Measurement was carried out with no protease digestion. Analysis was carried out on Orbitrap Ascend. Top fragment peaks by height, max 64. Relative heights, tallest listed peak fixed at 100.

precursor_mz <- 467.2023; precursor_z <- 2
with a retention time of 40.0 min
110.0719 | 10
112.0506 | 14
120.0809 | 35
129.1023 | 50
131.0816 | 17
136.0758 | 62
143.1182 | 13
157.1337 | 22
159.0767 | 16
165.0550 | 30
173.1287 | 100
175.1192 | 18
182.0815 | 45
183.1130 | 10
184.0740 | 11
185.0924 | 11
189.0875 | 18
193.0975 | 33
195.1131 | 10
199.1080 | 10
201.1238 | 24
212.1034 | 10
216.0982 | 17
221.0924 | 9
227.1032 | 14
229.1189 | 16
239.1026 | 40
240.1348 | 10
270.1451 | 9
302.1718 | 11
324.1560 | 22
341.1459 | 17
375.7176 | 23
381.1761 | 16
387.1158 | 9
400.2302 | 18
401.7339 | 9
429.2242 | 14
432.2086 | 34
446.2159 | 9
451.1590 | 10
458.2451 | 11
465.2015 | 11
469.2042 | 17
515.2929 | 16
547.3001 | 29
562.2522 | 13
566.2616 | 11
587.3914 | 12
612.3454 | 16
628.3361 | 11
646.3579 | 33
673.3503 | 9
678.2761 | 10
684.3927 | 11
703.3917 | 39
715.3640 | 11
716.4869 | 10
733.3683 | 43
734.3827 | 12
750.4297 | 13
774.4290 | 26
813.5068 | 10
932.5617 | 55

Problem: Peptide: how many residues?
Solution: It has 9 residues.

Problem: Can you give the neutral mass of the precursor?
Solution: 932.390 Da, where the mass equals 2 times (m/z − 1.00728).

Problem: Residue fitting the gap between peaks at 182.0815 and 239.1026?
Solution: The distance between the peaks is 57.0211, which fits the residue mass of glycine (G), 57.0215.

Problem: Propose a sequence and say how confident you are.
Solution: NEAGPPEGY
How sure: confident

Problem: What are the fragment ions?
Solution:
imm Y: 136.0758
y1: 182.0815
y2: 239.1026
b5: 469.2042
a2: 216.0982
y5: 562.2522
b6: 566.2616
y4: 465.2015
b7-NH3: 678.2761
y2-H2O: 221.0924

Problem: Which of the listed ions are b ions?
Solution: b5 and b6.